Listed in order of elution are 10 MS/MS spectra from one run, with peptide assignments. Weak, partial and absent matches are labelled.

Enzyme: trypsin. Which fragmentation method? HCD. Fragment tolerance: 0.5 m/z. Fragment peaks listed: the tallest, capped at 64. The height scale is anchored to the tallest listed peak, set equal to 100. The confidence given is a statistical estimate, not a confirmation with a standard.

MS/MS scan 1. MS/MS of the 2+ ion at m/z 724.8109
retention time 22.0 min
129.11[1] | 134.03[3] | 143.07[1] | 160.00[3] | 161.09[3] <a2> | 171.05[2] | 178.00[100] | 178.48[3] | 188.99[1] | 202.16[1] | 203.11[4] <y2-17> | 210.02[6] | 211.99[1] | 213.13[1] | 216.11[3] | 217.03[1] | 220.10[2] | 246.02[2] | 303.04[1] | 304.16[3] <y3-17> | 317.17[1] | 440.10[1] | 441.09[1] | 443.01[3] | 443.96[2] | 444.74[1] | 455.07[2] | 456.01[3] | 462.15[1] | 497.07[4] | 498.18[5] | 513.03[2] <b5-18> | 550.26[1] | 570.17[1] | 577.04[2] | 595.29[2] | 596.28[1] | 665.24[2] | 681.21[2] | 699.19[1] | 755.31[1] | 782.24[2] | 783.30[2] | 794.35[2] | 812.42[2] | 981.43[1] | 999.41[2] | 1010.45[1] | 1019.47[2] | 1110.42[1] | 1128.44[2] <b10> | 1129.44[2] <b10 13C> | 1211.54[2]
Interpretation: TSQLTDHSEETNS, 90%

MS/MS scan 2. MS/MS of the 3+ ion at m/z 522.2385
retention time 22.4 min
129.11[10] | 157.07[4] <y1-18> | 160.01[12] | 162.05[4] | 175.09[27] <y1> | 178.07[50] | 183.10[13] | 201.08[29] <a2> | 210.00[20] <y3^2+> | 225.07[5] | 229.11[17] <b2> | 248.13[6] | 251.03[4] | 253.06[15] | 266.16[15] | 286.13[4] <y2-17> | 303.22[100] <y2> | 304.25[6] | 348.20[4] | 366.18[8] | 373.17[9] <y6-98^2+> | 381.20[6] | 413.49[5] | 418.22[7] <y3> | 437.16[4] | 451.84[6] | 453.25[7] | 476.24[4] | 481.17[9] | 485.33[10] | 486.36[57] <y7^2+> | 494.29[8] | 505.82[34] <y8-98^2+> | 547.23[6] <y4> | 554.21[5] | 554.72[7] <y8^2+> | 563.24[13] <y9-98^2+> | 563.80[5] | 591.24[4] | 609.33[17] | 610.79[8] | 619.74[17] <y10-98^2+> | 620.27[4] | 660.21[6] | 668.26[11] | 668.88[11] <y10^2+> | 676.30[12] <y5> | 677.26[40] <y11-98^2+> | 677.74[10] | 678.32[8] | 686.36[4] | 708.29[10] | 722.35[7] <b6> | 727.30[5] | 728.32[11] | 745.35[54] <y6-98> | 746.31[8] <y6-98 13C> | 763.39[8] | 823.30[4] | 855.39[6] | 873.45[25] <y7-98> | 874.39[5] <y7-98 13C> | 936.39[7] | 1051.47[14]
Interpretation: LDLDHKS[Phospho]EEDKR, 98%

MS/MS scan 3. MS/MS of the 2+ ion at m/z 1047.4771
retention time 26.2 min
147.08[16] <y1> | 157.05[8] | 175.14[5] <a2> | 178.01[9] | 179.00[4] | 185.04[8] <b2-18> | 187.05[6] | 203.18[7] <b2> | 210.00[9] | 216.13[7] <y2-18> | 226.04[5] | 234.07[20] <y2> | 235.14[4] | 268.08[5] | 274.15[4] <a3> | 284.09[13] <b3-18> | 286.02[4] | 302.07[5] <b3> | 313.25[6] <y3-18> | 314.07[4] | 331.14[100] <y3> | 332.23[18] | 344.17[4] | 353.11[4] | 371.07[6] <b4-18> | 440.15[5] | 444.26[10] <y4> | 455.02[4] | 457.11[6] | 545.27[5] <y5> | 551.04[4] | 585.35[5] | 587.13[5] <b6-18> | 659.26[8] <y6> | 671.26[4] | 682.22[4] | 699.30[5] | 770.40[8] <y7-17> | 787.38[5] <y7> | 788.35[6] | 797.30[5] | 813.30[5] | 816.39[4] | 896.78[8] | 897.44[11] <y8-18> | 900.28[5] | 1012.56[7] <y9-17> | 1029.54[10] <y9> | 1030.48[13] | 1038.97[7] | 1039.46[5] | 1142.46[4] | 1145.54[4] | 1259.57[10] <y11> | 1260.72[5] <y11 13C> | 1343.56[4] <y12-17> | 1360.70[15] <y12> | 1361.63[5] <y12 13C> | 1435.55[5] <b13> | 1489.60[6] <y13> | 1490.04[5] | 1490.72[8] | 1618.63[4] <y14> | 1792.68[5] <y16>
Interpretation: N[Deamidated]SVSSEETDDNKQNTLPSK, 95%

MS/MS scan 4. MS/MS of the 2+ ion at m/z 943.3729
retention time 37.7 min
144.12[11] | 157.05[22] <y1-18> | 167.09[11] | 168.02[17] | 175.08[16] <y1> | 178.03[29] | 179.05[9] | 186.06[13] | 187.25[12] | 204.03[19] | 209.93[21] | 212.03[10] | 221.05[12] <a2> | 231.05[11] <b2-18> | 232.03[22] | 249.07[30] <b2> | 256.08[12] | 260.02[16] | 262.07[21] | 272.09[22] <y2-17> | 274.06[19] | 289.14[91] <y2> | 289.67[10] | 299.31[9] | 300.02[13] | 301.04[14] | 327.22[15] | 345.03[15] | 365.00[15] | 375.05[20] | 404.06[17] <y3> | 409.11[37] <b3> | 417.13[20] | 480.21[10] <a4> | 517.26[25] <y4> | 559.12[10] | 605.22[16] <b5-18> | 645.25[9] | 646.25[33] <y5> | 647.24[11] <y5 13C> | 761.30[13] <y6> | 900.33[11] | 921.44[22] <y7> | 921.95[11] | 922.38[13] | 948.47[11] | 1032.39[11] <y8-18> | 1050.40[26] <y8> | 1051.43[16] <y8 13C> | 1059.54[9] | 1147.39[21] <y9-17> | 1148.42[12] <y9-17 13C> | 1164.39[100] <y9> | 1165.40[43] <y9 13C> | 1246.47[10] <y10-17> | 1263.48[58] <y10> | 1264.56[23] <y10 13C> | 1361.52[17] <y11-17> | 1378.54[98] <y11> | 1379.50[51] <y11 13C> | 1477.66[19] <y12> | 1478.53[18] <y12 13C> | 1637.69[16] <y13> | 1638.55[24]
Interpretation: M[Oxidation]TC[Carbamidomethyl]VDVNEC[Carbamidomethyl]DELN[Deamidated]NR, 95%

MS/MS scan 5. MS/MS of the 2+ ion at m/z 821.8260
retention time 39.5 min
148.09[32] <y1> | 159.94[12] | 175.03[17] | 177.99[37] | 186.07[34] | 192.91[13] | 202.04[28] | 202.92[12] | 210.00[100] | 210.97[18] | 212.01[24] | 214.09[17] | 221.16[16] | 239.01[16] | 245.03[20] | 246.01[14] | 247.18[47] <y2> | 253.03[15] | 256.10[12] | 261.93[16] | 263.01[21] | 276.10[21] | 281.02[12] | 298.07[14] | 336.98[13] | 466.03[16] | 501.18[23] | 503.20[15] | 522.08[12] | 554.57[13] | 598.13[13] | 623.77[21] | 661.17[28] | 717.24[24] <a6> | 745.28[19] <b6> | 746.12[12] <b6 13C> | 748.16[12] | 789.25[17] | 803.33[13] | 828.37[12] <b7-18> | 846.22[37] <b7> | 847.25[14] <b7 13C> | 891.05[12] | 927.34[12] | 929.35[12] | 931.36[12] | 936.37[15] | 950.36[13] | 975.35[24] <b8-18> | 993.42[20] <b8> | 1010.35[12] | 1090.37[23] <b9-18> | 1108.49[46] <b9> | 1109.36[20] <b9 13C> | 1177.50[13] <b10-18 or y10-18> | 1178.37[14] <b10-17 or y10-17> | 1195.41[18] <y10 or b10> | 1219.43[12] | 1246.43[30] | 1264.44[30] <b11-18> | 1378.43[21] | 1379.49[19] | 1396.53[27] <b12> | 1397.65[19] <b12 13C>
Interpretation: GDFQC[Carbamidomethyl]HTFDSSNVE, 99%

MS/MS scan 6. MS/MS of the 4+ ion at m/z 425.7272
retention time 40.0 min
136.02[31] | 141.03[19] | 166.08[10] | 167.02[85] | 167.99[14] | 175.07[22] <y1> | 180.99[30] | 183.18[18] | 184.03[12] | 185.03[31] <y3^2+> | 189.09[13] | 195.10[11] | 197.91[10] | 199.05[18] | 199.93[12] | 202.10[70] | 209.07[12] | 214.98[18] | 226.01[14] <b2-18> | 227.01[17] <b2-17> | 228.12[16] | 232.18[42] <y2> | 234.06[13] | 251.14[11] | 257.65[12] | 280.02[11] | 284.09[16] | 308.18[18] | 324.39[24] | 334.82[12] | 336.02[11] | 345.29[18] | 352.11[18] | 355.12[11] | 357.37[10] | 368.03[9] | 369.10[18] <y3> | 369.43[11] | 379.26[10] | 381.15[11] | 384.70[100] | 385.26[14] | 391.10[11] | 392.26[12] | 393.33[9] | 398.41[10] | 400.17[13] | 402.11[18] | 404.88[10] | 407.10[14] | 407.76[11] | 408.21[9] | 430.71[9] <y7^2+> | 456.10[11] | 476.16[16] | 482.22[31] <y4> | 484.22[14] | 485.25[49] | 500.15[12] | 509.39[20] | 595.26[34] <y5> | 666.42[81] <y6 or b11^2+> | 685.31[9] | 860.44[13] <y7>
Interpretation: QDEEKPLH[Carbamidomethyl]ALLHGR, 70%

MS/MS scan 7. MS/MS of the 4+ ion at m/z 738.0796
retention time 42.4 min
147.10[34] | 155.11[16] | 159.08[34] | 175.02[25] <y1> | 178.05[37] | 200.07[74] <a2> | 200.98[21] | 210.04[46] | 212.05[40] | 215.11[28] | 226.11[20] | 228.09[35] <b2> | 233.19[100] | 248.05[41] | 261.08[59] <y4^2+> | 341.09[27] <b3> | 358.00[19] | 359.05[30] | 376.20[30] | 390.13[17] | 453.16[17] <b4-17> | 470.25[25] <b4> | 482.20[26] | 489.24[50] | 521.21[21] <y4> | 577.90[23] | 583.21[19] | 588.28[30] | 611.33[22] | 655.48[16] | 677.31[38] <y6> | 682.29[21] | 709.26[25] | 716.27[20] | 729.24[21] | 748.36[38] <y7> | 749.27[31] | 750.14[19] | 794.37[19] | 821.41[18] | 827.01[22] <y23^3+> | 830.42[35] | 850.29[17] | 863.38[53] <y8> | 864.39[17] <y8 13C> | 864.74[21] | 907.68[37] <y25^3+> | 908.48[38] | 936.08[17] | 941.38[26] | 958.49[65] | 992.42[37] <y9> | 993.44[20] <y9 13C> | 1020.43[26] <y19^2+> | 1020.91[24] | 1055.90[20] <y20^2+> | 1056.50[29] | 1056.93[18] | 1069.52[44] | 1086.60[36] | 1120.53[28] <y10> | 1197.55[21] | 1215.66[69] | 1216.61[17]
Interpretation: NLLEC[Carbamidomethyl]AHAGLGSHNC[Carbamidomethyl]GHQEDAGVVC[Carbamidomethyl]SR picked at isotope +1, 98%

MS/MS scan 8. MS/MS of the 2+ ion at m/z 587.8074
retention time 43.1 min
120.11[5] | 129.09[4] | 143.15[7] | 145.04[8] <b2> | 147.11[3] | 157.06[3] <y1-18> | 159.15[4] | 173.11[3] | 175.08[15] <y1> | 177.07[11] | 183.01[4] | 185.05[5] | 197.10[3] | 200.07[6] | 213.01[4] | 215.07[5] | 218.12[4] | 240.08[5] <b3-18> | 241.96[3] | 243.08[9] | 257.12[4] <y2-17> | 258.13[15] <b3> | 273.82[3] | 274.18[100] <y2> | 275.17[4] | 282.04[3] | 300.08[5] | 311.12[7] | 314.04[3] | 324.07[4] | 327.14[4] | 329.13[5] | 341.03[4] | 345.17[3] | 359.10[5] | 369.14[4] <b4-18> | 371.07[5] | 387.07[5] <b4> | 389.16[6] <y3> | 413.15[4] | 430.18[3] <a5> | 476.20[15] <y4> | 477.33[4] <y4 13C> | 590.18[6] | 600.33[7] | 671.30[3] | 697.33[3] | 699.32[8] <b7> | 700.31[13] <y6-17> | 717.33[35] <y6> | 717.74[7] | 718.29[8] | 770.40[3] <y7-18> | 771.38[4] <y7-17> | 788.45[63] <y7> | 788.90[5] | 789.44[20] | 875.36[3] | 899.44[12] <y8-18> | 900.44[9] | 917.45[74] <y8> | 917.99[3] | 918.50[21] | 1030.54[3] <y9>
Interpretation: SGIEAQLSDVR, 99%

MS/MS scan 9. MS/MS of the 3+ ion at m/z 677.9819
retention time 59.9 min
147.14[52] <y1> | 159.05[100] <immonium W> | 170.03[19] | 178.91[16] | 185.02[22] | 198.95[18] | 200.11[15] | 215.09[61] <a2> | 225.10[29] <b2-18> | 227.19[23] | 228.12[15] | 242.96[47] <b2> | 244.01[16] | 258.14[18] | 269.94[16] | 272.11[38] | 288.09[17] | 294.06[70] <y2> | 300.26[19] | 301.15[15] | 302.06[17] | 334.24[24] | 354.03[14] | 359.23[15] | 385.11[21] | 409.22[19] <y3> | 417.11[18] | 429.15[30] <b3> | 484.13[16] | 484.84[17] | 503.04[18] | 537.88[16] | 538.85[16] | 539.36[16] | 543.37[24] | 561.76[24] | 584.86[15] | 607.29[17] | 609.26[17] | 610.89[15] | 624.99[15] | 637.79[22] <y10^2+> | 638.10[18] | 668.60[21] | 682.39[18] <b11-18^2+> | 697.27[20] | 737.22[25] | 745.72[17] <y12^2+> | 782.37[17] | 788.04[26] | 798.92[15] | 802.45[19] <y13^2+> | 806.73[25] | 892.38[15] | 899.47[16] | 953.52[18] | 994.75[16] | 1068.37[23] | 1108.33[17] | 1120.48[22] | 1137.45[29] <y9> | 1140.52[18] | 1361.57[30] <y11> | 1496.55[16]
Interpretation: IEWLESHQD[Carbamidomethyl]ADIEDFK, 45%; IEWLESHQDAD[Carbamidomethyl]IEDFK, 15%; IEWLESH[Carbamidomethyl]QDADIEDFK, 5%
The peaks do not settle the modification site.

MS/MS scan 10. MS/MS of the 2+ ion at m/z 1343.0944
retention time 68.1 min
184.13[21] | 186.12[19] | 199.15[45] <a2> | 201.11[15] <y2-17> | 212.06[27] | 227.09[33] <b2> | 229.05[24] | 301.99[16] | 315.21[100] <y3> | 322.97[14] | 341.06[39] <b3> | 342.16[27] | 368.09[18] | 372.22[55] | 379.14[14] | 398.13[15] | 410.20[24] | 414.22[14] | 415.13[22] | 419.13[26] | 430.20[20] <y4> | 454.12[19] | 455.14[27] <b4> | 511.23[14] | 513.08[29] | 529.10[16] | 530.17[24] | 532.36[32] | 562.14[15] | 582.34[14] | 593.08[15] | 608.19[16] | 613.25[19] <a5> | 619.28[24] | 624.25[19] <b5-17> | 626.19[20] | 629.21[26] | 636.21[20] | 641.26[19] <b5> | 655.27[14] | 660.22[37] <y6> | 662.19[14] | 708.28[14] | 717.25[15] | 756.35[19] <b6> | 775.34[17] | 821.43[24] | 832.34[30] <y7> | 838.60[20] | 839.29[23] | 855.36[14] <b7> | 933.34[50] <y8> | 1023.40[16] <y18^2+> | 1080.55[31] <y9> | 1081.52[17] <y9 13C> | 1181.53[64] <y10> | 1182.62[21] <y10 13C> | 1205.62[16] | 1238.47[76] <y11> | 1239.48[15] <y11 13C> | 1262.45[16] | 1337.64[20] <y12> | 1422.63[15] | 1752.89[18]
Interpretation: LLNNWDVC[Carbamidomethyl]ADM[Oxidation]VGTFTD[Carbamidomethyl]TEDPAK, 50%; LLNNWDVC[Carbamidomethyl]ADM[Oxidation]VGTFTDTE[Carbamidomethyl]DPAK, 20%
The peaks do not settle the modification site.